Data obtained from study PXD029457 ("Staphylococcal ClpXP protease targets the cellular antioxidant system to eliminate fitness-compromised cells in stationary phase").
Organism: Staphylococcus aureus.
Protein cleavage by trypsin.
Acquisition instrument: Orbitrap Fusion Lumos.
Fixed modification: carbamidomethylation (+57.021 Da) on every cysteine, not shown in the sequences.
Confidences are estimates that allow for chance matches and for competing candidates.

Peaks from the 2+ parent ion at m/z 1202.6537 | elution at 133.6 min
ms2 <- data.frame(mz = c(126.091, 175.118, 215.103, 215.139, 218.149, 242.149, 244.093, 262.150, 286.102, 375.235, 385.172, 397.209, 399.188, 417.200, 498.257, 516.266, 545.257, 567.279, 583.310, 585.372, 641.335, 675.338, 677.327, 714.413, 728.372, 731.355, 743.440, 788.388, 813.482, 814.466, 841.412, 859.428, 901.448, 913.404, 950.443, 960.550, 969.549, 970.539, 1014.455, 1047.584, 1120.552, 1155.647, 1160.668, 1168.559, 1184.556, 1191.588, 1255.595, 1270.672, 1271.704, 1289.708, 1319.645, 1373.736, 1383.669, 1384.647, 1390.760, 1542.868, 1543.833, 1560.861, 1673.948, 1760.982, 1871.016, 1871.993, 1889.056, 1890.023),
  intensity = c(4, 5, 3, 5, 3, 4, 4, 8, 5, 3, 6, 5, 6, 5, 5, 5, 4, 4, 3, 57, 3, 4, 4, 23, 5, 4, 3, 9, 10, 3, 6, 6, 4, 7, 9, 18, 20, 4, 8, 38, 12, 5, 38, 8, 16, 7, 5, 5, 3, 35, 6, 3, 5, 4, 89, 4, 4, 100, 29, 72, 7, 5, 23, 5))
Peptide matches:
1) VDSTLQSLK[Acetyl]TELSFVEPLISR, 0.90
Molecular formula: C107H178N26O36; Theoretical neutral mass: 2403.2897 Da; Error: +1.3 ppm; Explained intensity: 71%; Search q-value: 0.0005; Protein match: Septation ring formation regulator EzrA (ezrA, P64002); Location: 254-274; Organism: Staphylococcus aureus; Observed mass: 2403.293 Da; Order not shown by the fragments: V1-D2, S3-L5, P17-L18
Ion assignments:
126.091 immonium K(ac)-NH3
175.118 y1
215.103 b2
215.139 internal TL
242.149 internal LQ
262.150 y2
375.235 y3
385.172 b4-H2O
417.200 internal DSTL
498.257 b5-H2O
516.266 b5
585.372 y5
714.413 y6
731.355 b7
813.482 y7
960.550 y8
1047.584 y9
1160.668 y10
1271.704 y11-H2O
1289.708 y11
1373.736 y12-NH3
1390.760 y12
1543.833 y13-NH3
1560.861 y13
1673.948 y14
1760.982 y15
1871.016 y16-H2O